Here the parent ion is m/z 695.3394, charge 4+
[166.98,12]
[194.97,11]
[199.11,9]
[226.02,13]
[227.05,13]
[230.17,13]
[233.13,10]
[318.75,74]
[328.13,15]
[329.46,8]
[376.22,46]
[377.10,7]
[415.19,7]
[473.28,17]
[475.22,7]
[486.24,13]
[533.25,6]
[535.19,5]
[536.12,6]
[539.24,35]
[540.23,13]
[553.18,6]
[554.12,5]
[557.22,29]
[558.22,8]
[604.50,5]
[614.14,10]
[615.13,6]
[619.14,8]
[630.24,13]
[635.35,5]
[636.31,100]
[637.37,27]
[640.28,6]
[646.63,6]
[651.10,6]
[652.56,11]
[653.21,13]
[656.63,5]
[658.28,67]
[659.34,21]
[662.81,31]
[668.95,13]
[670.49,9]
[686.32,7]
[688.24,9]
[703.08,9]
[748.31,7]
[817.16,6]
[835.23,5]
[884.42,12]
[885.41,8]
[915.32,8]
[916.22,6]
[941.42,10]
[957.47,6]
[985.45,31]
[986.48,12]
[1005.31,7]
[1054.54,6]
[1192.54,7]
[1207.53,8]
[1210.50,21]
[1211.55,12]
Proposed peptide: (tmt)-GQAATPETPQPS(ph)PPGGSGSEPYK(tmt) (high); or (tmt)-GQAATPET(ph)PQPSPPGGSGSEPYK(tmt) (very low)
Molecular formula: C112[13C]8H187N28[15N]2O43P
Calculated mass: 2777.3315 Da
Explained intensity: 62%
Bonds covered: 12 of 22
Neutral mass: 2777.328 Da
Residues whose order the peaks leave open: G1-Q2, P6-E7, P9-Q10, P11-S12, P14-E20
Assigned peaks (first sequence):
376.22  y1
539.24  y2
636.31  y3
318.75  y3++
1207.53  y10
653.21  y11++
415.19  b2
486.24  b3
557.22  b4
658.28  b5
884.42  b7
985.45  b8
1210.50  b10
748.31  y4-NH3
640.28  b5-H2O
1192.54  b10-H2O
957.47  a8
1054.54  a9
377.10  y1 M+1
558.22  b4 M+1
637.37  y3 M+1
659.34  b5 M+1
885.41  b7 M+1
986.48  b8 M+1
1211.55  b10 M+1

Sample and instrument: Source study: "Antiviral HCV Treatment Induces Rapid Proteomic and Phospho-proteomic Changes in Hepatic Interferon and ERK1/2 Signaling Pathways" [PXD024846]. The sample was taken from Homo sapiens. Conditions of this sample: material: liver biopsy; clinical group: chronic hepatitis C virus infection; treatment: before and after direct-acting antiviral therapy mixed in TMT plex. Instrument: Orbitrap Fusion. MS2 resolution: low (0.5 m/z tolerance).